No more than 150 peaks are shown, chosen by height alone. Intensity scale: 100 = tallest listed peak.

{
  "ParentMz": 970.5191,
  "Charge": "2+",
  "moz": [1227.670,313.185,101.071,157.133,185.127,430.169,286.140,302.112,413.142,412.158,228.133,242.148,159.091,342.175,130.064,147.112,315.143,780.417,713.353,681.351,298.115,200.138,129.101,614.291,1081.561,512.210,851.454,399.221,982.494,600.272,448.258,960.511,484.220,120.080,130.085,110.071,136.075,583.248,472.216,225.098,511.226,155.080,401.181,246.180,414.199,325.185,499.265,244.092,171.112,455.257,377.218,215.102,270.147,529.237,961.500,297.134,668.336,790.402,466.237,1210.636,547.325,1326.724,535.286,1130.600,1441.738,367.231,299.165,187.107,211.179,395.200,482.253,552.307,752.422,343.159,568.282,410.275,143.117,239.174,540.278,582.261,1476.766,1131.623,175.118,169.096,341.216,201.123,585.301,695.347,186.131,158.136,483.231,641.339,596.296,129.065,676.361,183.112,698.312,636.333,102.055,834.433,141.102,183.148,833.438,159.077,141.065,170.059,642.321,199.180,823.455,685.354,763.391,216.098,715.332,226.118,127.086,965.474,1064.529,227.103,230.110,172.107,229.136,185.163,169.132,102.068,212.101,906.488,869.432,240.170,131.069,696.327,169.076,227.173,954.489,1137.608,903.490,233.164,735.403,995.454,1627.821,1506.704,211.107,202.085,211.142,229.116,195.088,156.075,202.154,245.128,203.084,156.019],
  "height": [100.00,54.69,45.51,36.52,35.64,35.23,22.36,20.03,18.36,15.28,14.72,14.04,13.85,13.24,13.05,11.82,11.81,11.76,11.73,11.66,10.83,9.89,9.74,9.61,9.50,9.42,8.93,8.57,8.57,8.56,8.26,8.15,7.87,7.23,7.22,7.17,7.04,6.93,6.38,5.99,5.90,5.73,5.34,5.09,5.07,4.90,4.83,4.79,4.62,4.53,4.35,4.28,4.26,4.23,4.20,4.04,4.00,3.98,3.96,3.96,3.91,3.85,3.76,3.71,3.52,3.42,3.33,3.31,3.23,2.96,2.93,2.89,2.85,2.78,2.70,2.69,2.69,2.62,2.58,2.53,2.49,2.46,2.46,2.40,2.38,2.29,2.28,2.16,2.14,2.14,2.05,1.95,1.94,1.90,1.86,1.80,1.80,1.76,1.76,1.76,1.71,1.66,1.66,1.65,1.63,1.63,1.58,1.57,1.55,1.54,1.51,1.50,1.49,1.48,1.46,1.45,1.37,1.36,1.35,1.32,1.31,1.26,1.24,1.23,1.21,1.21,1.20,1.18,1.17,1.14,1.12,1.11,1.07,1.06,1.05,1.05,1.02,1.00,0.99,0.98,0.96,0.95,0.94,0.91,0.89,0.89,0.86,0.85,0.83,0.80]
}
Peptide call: AIQWDVPGLGLNEVAMVK
Posterior probability: 0.99
Next best: n/a
PTMs: none | Molecular formula: C88H142N22O25S | Monoisotopic mass: 1939.0237 Da | Precursor error: -0.0 ppm | Share of listed intensity explained: 52% | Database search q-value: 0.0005 | Neutral mass: 1939.024 Da | Stretches of unproven order: A1-I2, P7-L9
What each peak is:
- 147.112: y1
- 246.180: y2
- 377.218: y3
- 448.258: y4
- 547.325: y5
- 676.361: y6
- 790.402: y7
- 903.490: y8
- 960.511: y9
- 1227.670: y12
- 1326.724: y13
- 1627.821: y15
- 185.127: b2
- 313.185: b3
- 499.265: b4
- 614.291: b5
- 713.353: b6
- 129.101: y1-H2O
- 130.085: y1-NH3
- 1210.636: y12-NH3
- 695.347: b6-H2O
- 696.327: b6-NH3
- 157.133: a2
- 961.500: precursor-H2O^2
- 228.133: internal-GLG
- 325.185: internal-PGLG
- 341.216: internal-GLGL
- 343.159: internal-NEV
- 367.231: internal-VPGL
- 401.181: internal-WDV
- 414.199: internal-GLNE
- 430.169: internal-QWD
- 529.237: internal-QWDV
- 552.307: internal-PGLGLN
- 101.071: Imm-Q
- 102.055: Imm-E
- 159.091: Imm-W
- 158.136: a2 isotope
- 186.131: b2 isotope
- 229.136: internal-GLG isotope

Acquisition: Protease for the digest: trypsin. Spectra were acquired on Q Exactive. Note that fragments of known charge are reported as if singly charged.